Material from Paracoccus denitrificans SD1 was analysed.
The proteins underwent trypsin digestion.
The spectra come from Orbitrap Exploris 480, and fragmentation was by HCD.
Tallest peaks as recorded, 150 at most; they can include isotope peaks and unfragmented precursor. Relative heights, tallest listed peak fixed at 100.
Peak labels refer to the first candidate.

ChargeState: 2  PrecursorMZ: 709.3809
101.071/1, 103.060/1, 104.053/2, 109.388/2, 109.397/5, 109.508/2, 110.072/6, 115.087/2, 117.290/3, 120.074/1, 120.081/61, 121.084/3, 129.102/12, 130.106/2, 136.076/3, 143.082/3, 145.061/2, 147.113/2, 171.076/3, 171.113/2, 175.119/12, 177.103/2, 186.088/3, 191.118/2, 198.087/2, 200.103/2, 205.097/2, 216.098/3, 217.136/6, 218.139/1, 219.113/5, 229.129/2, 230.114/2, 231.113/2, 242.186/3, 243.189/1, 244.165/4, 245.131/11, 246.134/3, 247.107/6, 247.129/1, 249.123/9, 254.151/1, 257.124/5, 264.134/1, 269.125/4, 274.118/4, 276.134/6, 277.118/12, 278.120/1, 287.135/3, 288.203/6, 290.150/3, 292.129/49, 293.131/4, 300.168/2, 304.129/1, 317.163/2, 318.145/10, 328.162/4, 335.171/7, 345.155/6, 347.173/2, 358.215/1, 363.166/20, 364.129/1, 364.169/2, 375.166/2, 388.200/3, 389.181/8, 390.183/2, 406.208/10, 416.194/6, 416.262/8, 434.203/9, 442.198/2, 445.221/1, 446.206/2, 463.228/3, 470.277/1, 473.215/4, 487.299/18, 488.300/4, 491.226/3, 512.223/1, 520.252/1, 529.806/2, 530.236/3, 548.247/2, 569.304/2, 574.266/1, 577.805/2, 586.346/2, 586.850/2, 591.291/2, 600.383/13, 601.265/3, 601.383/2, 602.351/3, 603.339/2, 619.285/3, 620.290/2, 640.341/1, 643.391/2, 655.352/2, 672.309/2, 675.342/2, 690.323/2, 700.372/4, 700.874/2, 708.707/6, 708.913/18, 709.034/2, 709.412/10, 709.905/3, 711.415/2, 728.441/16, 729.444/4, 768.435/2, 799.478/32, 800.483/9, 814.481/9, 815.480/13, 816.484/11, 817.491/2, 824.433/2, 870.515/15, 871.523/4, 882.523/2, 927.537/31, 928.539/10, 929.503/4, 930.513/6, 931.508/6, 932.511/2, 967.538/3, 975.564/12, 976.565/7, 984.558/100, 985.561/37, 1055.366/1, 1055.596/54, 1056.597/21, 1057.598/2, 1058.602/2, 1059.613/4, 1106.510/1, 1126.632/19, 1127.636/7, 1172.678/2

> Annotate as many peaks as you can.
ion	m/z
imm. Q	101.071
AA-CO internal	115.087
imm. F	120.081
imm. F isotope	121.084
AA internal	143.082
b2	145.061
y1	175.119
GF-CO internal	177.103
AGG internal	186.088
FA-CO internal	191.118
AQ internal	200.103
GF internal	205.097
FA internal	219.113
AAGG internal	257.124
a3	264.134
b3-H2O	274.118
GFA internal	276.134
y2	288.203
FAA internal	290.150
b3	292.129
b3 isotope	293.131
GAAQ internal	328.162
a4	335.171
b4-H2O	345.155
GFAA internal	347.173
b4	363.166
b4 isotope	364.169
a5	406.208
b5-H2O	416.194
y3	416.262
b5	434.203
a6	463.228
y4-NH3	470.277
b6-H2O	473.215
y4	487.299
y4 isotope	488.300
b6	491.226
a7	520.252
b7-H2O	530.236
b7	548.247
a8	591.291
y5	600.383
y5 isotope	601.383
b8	619.285
b8 isotope	620.290
b9-H2O	672.309
b9	690.323
p-H2O 2+	700.372
p-H2O 2+ isotope	700.874
y6-NH3	711.415
y6	728.441
y6 isotope	729.444
y7	799.478
y7 isotope	800.483
y8	870.515
y8 isotope	871.523
y9	927.537
y9 isotope	928.539
y10-NH3	967.538
y10	984.558
y10 isotope	985.561
y11	1055.596
y11 isotope	1056.597
y11 2nd isotope	1057.598
y11 3rd isotope	1058.602
y12	1126.632
y12 isotope	1127.636

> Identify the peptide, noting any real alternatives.
SGFAAGGAAQIAQLR, probability 0.99

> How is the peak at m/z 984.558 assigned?
m/z 984.558 is assigned as y10, that is, the last 10 residues (GGAAQIAQLR), charge 1+.

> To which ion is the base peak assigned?
You are looking at y10 at m/z 984.558, which corresponds to the last 10 residues (GGAAQIAQLR), charge 1+.

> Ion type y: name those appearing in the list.
y1, y2, y3, y4, y5, y6, y7, y8, y9, y10, y11 and y12.